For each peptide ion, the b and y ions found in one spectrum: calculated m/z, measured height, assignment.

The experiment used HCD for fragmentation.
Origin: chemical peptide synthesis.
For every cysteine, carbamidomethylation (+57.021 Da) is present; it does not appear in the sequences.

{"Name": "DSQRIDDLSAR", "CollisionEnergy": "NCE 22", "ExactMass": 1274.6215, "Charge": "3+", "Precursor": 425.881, "data": [[167.098,2,"y(3)^2"],[175.119,5,"y(1)"],[203.066,17,"b(2)"],[223.640,5,"y(4)^2"],[244.117,7,"b(4)^2"],[246.156,11,"y(2)"],[281.153,2,"y(5)^2"],[300.659,4,"b(5)^2"],[333.188,86,"y(3)"],[338.667,2,"y(6)^2"],[358.172,10,"b(6)^2"],[395.209,2,"y(7)^2"],[415.686,13,"b(7)^2"],[446.272,23,"y(4)"],[472.228,3,"b(8)^2"],[473.259,31,"y(8)^2"],[487.226,13,"b(4)"],[537.289,100,"y(9)^2"],[561.299,29,"y(5)"],[580.805,17,"y(10)^2"],[600.310,6,"b(5)"],[676.326,20,"y(6)"],[715.337,7,"b(6)"],[789.410,3,"y(7)"],[830.364,28,"b(7)"],[943.448,1,"b(8)"]]}

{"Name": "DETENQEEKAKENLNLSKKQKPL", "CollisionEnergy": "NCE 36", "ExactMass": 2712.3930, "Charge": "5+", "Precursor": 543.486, "data": [[132.102,16,"y(1)"],[229.155,100,"y(2)"],[245.077,46,"b(2)"],[357.250,6,"y(3)"],[371.253,7,"y(6)^2"],[414.769,7,"y(7)^2"],[471.311,10,"y(8)^2"],[528.332,11,"y(9)^2"],[613.403,10,"y(5)"],[641.896,7,"y(11)^2"],[666.385,8,"y(17)^3"],[706.417,12,"y(12)^2"],[747.085,24,"y(19)^3"],[770.464,9,"y(13)^2"],[790.099,7,"y(20)^3"],[805.983,9,"y(14)^2"],[828.530,12,"y(7)"],[999.073,5,"y(17)^2"]]}

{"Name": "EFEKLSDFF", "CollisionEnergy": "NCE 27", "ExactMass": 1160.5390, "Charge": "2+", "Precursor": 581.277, "data": [[166.086,100,"y(1)"],[277.118,5,"b(2)"],[313.155,23,"y(2)"],[406.161,1,"b(3)"],[428.182,1,"y(3)"],[515.214,1,"y(4)"],[534.256,1,"b(4)"],[628.298,2,"y(5)"],[647.340,3,"b(5)"],[734.372,3,"b(6)"],[756.393,11,"y(6)"],[849.399,18,"b(7)"],[885.435,18,"y(7)"],[996.467,12,"b(8)"],[1032.504,2,"y(8)"]]}